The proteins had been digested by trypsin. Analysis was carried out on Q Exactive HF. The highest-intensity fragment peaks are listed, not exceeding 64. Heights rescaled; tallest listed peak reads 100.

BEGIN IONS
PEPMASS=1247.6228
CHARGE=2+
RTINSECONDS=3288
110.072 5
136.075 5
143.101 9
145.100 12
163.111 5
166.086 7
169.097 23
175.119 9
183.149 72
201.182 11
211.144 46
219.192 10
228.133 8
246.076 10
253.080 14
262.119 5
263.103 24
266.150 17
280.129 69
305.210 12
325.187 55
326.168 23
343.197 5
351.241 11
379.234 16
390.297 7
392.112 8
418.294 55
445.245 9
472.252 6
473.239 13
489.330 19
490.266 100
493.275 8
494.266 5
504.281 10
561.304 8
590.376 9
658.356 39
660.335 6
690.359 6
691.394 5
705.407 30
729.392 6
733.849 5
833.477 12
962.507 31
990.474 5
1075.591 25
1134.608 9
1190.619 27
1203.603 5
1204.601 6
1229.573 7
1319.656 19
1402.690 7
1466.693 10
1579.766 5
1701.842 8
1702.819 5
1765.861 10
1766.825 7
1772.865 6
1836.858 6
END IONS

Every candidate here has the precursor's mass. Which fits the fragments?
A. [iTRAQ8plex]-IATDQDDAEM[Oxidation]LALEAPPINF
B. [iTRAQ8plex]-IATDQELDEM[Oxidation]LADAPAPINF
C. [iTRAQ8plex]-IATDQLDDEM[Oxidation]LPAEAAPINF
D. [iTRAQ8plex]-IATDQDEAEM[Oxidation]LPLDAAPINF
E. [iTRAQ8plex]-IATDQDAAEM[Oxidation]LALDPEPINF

[iTRAQ8plex]-IATDQELDEM[Oxidation]LADAPAPINF (B). The counts of b and y ions that match are 10 for A, 19 for B, 9 for C, 9 for D and 8 for E.

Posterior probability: 0.99
Assignments:
166.086 → y1
169.097 → AP internal
183.149 → PI-CO internal
211.144 → PI internal
228.133 → IN internal
262.119 → y2-H2O
263.103 → y2-NH3
266.150 → PAP internal
280.129 → y2
305.210 → tag ion
325.187 → PIN internal
379.234 → PAPI internal
390.297 → a1
392.112 → DEM[Oxidation] internal
418.294 → b1
472.252 → y4-H2O
473.239 → y4-NH3
489.330 → b2
490.266 → y4
493.275 → PAPIN internal
561.304 → y5
590.376 → b3
658.356 → y6
705.407 → b4
729.392 → y7
833.477 → b5
962.507 → b6
1075.591 → b7
1190.619 → b8
1319.656 → b9
1402.690 → b10-CH4SO
1466.693 → b10
1579.766 → b11
1701.842 → b13-CH4SO
1765.861 → b13
1836.858 → b14